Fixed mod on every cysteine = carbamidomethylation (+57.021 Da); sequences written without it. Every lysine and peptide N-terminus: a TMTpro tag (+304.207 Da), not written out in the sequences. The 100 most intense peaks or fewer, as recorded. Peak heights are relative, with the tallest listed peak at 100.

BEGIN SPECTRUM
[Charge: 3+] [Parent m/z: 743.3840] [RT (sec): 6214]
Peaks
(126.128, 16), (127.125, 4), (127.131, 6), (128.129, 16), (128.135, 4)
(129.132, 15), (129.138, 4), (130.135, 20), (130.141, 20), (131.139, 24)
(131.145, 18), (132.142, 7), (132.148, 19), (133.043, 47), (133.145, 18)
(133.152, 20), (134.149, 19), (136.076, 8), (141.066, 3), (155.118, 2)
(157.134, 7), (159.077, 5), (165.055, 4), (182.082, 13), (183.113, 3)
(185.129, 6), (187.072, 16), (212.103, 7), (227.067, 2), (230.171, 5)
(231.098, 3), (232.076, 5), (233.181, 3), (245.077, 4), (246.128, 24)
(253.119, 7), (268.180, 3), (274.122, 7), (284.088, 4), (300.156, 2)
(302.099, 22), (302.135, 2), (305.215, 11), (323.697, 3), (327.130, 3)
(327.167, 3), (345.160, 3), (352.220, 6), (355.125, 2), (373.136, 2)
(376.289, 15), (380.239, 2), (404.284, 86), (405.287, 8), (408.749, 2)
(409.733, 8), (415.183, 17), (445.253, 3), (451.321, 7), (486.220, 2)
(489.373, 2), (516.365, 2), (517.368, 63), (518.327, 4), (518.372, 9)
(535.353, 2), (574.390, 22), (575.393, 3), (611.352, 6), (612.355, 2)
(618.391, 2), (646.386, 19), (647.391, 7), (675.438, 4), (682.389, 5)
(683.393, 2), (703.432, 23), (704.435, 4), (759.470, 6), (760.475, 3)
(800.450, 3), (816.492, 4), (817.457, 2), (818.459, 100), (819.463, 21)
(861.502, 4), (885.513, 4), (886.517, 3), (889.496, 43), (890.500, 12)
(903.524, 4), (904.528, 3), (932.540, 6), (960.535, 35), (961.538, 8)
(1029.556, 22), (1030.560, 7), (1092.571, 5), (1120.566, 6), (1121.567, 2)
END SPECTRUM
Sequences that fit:
#1 VGIEDASQFIEDNPHPR (probable)
PTMs: only the fixed ones
Calculated mass: 2227.1194 Da
Matched intensity: 55%
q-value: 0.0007
Taxon: Rattus norvegicus
Measured neutral mass: 2227.130 Da
Residues whose order the peaks leave open: G2-I3, S7-R17
Peaks accounted for: b1 = 404.284 | b3 = 574.390 | b4 = 703.432 | b5 = 818.459 | b6 = 889.496 | b5-H2O = 800.450 | a1 = 376.289 | a4 = 675.438 | a6 = 861.502 | int. GIE = 300.156 | int. DNP = 327.130 | int. GIED = 415.183 | whole tag = 305.215 | reporter = 126.128 | reporter = 127.125 | reporter = 127.131 | reporter = 128.129 | reporter = 128.135 | reporter = 129.132 | reporter = 129.138 | reporter = 130.135 | reporter = 130.141 | reporter = 131.139 | reporter = 131.145 | reporter = 132.142 | reporter = 132.148 | reporter = 133.145 | reporter = 133.152 | reporter = 134.149 | b1 isotope = 405.287 | b3 isotope = 575.393 | b4 isotope = 704.435 | b5 isotope = 819.463 | b6 isotope = 890.500
Looks chimeric with: VNQIGSVTEAIQACK, charge 3, m/z 742.75; its peaks: y1 = 451.321 | b2 = 518.327 | y2 = 611.352 | b3 = 646.386 | y3 = 682.389 | b4 = 759.470 | b5 = 816.492 | b6 = 903.524

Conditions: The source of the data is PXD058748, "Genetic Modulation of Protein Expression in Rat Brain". Species sampled: Rattus norvegicus. Experimental condition: material: whole brain. The digestion used trypsin. MS/MS on Orbitrap Fusion, fragmentation by HCD.